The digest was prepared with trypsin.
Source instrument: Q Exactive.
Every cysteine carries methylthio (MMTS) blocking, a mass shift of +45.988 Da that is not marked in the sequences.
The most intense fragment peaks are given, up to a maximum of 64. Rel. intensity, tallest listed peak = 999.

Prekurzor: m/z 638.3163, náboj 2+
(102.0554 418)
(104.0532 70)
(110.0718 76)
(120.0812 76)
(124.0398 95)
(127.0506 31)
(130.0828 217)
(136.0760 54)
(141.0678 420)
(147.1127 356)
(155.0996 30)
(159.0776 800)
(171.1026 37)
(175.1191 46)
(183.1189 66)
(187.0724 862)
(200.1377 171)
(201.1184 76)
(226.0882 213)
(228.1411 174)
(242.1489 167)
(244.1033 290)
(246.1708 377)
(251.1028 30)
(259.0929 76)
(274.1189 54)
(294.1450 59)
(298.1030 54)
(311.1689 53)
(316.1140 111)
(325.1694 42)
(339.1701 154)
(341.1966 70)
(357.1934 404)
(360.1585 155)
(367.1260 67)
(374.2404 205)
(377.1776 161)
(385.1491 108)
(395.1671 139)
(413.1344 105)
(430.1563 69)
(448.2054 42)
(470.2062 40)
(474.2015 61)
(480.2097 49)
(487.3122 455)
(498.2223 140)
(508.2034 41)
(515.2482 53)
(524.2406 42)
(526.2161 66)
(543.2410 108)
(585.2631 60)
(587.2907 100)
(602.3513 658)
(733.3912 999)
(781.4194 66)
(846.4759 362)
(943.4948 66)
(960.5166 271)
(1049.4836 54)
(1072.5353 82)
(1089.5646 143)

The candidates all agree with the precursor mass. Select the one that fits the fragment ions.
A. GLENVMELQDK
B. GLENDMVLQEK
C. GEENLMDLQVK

Option: C; peptide: GEENLMDLQVK. Ion matches (b and y): 1 for A, 1 for B and 11 for C.

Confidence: 99%
Fragment ions:
ion	m/z
y6	733.3912
b2	187.0724
a2	159.0776
y5	602.3513
imm. E	102.0554
y7	846.4759
y1	147.1127
y8	960.5166
y3	374.2404
internal LQ	242.1489
internal LMD	360.1585
y9	1089.5646
b3	316.1140
b5	543.2410
b4-NH3	413.1344
y9-NH3	1072.5353
internal EE	259.0929
imm. M	104.0532
b4	430.1563
b5-NH3	526.2161
y8-NH3	943.4948
internal NLMD	474.2015
b3-H2O	298.1030
a5	515.2482